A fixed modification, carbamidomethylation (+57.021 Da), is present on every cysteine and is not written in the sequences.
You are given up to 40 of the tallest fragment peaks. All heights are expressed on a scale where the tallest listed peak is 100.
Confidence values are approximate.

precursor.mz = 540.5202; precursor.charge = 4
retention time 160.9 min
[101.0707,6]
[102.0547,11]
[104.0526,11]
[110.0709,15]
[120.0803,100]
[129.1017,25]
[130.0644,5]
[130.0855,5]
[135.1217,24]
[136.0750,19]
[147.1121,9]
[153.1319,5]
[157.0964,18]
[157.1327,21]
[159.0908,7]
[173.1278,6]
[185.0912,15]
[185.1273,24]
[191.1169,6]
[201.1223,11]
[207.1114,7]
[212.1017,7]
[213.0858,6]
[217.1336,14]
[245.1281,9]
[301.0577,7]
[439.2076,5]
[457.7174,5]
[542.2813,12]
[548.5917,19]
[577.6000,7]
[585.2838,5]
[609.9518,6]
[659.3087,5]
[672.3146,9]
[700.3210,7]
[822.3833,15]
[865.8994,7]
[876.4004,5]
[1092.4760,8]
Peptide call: LAFPSPFGHLSEGFSHSRW
Confidence: very likely, 90%
Mods: none
Calculated mass: 2158.0385 Da
Mass error: +6.1 ppm
Explained intensity: 69%
Bond coverage: 9 of 18
Protein's organism: Homo sapiens
Peak assignments:
- y4, 585.2838
- y5, 672.3146
- y7, 876.4004
- y9, 1092.4760
- y12(2+), 700.3210
- y14(2+), 822.3833
- y14(3+), 548.5917
- y15(2+), 865.8994
- y15(3+), 577.6000
- y16(3+), 609.9518
- y16(4+), 457.7174
- b2, 185.1273
- a2, 157.1327
- PS-28 internal, 157.0964
- LS-28 internal, 173.1278
- PS internal, 185.0912
- LS internal, 201.1223
- FP-28 internal, 217.1336
- FP internal, 245.1281
- PFGH internal, 439.2076
- imm E, 102.0547
- imm H, 110.0709
- imm F, 120.0803
- imm W, 159.0908

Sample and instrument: This sample is of Homo sapiens origin. Q-Exactive Plus LC-MS/MS proteomics of cell lysate; S1-S4 are fractions or sample sets, with 'Neg' and 'Pos' probably denoting set labels. Spectra were acquired by HCD fragmentation.